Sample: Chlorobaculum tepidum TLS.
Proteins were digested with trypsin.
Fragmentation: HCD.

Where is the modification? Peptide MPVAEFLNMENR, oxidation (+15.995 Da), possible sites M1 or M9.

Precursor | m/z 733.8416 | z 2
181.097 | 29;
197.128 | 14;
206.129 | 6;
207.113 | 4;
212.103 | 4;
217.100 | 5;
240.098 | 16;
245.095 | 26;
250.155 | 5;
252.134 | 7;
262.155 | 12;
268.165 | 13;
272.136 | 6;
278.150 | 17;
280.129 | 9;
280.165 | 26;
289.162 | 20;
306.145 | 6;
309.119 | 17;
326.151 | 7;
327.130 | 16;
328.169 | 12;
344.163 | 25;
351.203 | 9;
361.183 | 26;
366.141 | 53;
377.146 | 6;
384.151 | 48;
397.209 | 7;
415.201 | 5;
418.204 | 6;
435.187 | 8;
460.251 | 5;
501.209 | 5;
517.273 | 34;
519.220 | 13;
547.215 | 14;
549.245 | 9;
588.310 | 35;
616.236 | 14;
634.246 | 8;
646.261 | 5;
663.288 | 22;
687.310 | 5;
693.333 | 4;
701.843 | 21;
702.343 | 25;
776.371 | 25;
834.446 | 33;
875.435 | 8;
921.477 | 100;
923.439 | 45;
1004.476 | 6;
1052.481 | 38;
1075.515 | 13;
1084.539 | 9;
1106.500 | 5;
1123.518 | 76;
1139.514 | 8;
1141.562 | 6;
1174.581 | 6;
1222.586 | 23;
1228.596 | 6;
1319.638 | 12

site: M1 | peptide: M(+15.99)PVAEFLNMENR. y(7) at 923.439, y(8) at 1052.481 and y(9) at 1123.518 can be explained by M1 but not by M9.

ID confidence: 99%
Peak identities:
1123.518,y(9)
923.439,y(7)
1052.481,y(8)
181.097,b(2)-64
245.095,b(2)
280.165,b(3)-64
344.163,b(3)
702.343,prec-64^2+ 13C
776.371,y(6)
1222.586,y(10)
663.288,y(5)
701.843,prec-64^2+
289.162,y(2)
268.165,internal PVA
1319.638,y(11)
351.203,b(4)-64
549.245,y(4)
326.151,b(3)-18
397.209,internal PVAE
418.204,y(3)
272.136,y(2)-17
217.100,a(2)
646.261,y(5)-17
1106.500,y(9)-17
415.201,b(4)